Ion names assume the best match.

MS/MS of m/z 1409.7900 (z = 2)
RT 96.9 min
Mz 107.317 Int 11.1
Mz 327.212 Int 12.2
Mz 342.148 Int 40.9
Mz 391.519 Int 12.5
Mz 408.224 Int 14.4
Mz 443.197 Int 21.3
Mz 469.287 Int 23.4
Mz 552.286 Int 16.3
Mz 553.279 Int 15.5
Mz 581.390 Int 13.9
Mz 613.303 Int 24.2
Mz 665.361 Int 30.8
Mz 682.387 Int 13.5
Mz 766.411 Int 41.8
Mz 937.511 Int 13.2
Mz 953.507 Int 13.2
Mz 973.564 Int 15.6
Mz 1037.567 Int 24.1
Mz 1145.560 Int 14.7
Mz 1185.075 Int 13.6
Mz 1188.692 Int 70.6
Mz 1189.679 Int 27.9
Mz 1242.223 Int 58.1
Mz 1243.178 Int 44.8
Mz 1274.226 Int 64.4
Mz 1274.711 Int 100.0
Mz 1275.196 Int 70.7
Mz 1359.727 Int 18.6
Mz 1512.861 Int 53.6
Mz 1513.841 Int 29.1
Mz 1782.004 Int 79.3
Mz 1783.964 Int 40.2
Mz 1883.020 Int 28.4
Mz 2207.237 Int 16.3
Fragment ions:
| m/z | ion |
|---|---|
| 327.212 | y3 |
| 469.287 | y5 |
| 682.387 | y8 |
| 1188.692 | y14 |
| 1512.861 | y18 |
| 1782.004 | y21 |
| 1883.020 | y22 |
| 1274.226 | y28 2+ |
| 613.303 | b6 |
| 1037.567 | b10 |
| 665.361 | y8-NH3 |
| 342.148 | internal-PPM(ox) |
| 408.224 | internal-PPAAA |
| 443.197 | internal-TPPM(ox) |
| 552.286 | internal-PPM(ox)PL |
Best match: AVTPPM(ox)PLLTPATPGGLPPAAAVAAAAATAK(+8) - probable
Modifications: oxidation on M6 and a heavy SILAC label on K31; Mass error: +3.6 ppm; Bond coverage: 9 of 30; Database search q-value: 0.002; Protein: Poly(U)-binding-splicing factor PUF60 (PUF60, Q9UHX1); Measured neutral mass: 2817.565 Da

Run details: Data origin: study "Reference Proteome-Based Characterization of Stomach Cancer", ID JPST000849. The sample is from Homo sapiens. Conditions of this sample: strain: SNU-1; material: cells; health: stomach cancer; fraction: fraction 7. The protein sample was treated with trypsin for digestion. MS2 spectra: HCD, acquired on Q Exactive.